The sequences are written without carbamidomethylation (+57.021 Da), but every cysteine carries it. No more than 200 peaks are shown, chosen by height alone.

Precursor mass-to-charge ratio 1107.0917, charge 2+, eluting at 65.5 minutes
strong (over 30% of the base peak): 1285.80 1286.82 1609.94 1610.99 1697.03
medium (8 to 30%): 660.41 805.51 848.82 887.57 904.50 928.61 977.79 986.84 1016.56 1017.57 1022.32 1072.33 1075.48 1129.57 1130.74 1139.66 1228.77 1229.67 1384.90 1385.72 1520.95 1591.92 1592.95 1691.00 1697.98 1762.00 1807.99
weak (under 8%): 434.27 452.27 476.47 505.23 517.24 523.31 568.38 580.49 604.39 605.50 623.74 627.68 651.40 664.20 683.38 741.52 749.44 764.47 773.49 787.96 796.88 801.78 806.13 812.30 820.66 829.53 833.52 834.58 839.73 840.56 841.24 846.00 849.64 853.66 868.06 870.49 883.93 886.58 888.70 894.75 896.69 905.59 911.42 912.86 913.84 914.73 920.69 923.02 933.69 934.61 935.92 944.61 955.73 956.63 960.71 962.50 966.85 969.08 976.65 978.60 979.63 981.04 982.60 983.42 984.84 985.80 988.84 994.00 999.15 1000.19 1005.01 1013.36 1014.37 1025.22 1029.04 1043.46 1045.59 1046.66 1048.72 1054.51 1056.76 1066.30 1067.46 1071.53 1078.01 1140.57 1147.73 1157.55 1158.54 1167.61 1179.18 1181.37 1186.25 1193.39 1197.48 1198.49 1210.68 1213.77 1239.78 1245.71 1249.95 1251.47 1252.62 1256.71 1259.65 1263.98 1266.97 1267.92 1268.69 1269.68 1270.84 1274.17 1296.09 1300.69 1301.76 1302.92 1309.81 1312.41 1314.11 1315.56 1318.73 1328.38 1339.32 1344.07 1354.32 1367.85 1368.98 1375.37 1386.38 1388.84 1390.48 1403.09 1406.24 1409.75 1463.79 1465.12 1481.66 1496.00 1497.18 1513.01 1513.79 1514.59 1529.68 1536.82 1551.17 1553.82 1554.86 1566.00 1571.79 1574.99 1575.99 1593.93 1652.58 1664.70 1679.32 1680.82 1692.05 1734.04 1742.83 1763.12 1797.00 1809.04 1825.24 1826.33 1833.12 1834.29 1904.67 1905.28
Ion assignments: 452.27 [y4] | 523.31 [y5] | 604.39 [b6] | 660.41 [y6] | 773.49 [y7] | 805.51 [y15++] | 829.53 [b8] | 887.57 [y8] | 888.70 [y8 13C] | 928.61 [b9] | 977.79 [y18-H2O++] | 986.84 [y18++] | 1016.56 [y9] | 1017.57 [y9 13C] | 1022.32 [y19++] | 1129.57 [y10] | 1130.74 [y10 13C] | 1228.77 [y11] | 1229.67 [y11 13C] | 1285.80 [y12] | 1286.82 [y12 13C] | 1309.81 [b13-NH3] | 1367.85 [y13-NH3] | 1384.90 [y13] | 1385.72 [y13 13C] | 1513.01 [y14] | 1553.82 [b15] | 1591.92 [y15-H2O] | 1609.94 [y15] | 1610.99 [y15 13C] | 1691.00 [b16] | 1692.05 [b16 13C] | 1697.03 [y16] | 1697.98 [y16 13C] | 1762.00 [b17] | 1763.12 [b17 13C] | 1807.99 [y17-NH3] | 1809.04 [y17-NH3 13C] | 1833.12 [b18] | 1834.29 [b18 13C]
Proposed peptide: AVAFQSPQVGVLENLHAAAYK (confidence 99%)
Monoisotopic mass: 2212.1641 Da
Explained intensity: 52%
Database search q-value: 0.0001

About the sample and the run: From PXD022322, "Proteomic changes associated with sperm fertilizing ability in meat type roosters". Sample origin: Gallus gallus. Sample conditions: material: spermatozoa. Enzyme used for proteolysis: trypsin. Recorded on LTQ Orbitrap Velos. Low-resolution MS/MS; allow 0.5 m/z on fragment masses.